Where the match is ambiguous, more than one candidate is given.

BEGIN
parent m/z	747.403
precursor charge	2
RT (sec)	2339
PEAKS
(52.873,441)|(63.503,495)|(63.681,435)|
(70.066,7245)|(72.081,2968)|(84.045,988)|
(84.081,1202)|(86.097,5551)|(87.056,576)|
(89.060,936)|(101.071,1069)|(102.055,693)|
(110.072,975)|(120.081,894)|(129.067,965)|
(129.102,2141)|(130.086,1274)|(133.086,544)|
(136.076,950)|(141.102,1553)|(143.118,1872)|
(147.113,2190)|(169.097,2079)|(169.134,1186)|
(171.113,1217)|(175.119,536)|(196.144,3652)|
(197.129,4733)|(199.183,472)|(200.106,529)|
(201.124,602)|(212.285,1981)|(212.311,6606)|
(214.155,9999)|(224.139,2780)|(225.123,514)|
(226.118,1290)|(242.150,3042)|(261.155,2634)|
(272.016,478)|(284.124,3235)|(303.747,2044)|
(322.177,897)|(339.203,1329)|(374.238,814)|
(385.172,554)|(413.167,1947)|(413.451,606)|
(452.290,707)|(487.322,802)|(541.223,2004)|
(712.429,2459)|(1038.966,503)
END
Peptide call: QLPADEQPQLINK [secure]
Intensity explained: 62%
From protein: Methylmalonyl-CoA mutase (FTRO_0010570, A0A3F3GXZ3)
Residues: 120-132
Taxon: Fructobacillus tropaeoli
Measured neutral mass: 1492.791 Da
Residues whose order the peaks leave open: Q1-L2, A4-Q7, P8-Q9
Marked peaks: imm(P) (70.066); imm(E-H2O) (84.045); imm(K-NH3) (84.081); imm(L/I) (86.097); imm(N) (87.056); a1 (101.071); imm(E) (102.055); y1-H2O (129.102); y1-NH3 (130.086); internal PA-CO (141.102); y1 (147.113); internal PA (169.097); a2 (214.155); b2-H2O (224.139); b2-NH3 (225.123); internal QP (226.118); b2 (242.150); y2 (261.155); internal PAD (284.124); b3-NH3 (322.177); b3 (339.203); y3 (374.238); internal PADE (413.167); internal PQLI (452.290); y4 (487.322); internal PADEQ (541.223); y6 (712.429)

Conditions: Sample organism: Fructobacillus tropaeoli. Cleavage enzyme: trypsin. Spectra from Q Exactive HF, fragmentation method HCD.